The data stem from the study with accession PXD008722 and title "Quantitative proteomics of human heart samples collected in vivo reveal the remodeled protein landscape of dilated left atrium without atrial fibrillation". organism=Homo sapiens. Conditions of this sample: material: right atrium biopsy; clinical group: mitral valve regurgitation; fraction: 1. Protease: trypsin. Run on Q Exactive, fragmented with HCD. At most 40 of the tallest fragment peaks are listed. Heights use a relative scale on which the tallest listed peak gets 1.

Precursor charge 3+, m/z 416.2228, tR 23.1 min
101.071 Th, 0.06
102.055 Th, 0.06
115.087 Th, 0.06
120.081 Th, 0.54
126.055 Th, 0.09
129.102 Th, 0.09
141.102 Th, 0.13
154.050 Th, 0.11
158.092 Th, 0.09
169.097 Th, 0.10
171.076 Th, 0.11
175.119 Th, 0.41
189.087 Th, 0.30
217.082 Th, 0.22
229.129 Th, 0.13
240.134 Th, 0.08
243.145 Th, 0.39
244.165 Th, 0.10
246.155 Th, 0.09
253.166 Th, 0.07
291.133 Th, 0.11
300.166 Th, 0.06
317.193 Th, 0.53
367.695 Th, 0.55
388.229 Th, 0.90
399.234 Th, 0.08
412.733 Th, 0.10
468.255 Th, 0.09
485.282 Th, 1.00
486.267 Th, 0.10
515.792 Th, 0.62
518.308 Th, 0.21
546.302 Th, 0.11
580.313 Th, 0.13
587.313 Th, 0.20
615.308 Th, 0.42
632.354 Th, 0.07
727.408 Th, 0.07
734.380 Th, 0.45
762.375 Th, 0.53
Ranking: {"SELREFPAAAR": 0.99}
Modified residues: none | Monoisotopic mass: 1245.6466 Da | Explained intensity: 82% | Cleavages seen: 9 of 10 | Observed mass: 1245.647 Da
What each peak is: y5+ = 485.282 | y4+ = 388.229 | y9++ = 515.792 | imm. F = 120.081 | b6+ = 762.375 | y3+ = 317.193 | a6+ = 734.380 | b5+ = 615.308 | y1+ = 175.119 | y5++ = 243.145 | a2+ = 189.087 | b2+ = 217.082 | a5+ = 587.313 | y10++ = 580.313 | int(PA-CO) = 141.102 | y2-NH3+ = 229.129 | int(LREF) = 546.302 | int(PA) = 169.097 | b4+ = 486.267 | b4-H2O+ = 468.255 | y1-NH3+ = 158.092 | y2+ = 246.155 | int(ELR) = 399.234 | int(PAA) = 240.134 | y6+ = 632.354 | y3-NH3+ = 300.166 | imm. E = 102.055